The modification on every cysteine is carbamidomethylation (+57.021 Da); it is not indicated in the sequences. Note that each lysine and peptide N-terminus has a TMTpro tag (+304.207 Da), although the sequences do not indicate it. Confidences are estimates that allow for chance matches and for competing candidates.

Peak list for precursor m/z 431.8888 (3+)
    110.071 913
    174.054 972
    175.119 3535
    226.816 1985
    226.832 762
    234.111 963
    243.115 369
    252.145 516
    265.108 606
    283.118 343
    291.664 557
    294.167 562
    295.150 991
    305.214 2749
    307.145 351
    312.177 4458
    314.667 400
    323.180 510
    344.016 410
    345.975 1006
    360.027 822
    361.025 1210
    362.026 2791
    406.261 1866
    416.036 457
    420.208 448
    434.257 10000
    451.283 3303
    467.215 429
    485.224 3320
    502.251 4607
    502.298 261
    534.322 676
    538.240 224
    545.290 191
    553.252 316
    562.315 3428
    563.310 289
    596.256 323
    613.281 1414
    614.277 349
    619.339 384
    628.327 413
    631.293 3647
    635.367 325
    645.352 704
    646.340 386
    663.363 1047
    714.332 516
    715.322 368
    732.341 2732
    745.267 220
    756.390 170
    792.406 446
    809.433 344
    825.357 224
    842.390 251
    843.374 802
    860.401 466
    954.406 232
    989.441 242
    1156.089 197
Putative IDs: {"EQTEW[Trp->Kynurenin]HR": 0.90}
Modified residues: oxidation to kynurenine on W5; Chemical formula: C49[13C]7H85N15[15N]2O18; Calculated monoisotopic mass: 1292.6434 Da; Share of listed intensity explained: 69%; Cleavages seen: 6 of 6; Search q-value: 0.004; Measured neutral mass: 1292.645 Da
Fragment annotation:
b1 434.257
y3 502.251
y2 312.177
y4 631.293
y1 175.119
b2 562.315
y3-NH3 485.224
intact tag 305.214
y5 732.341
a1 406.261
y4-H2O 613.281
b3 663.363
y2-NH3 295.150
immonium H 110.071
y6-NH3 843.374
b3-H2O 645.352
a2 534.322
y2-H2O 294.167
y5-H2O 714.332
y6 860.401
b4 792.406
b3-NH3 646.340
y3-NH3^2+ 243.115
y4-H2O^2+ 307.145
a3 635.367
y6-H2O 842.390
b2-NH3 545.290

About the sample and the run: The enzyme used for digestion was trypsin. The data come from Orbitrap Fusion Lumos.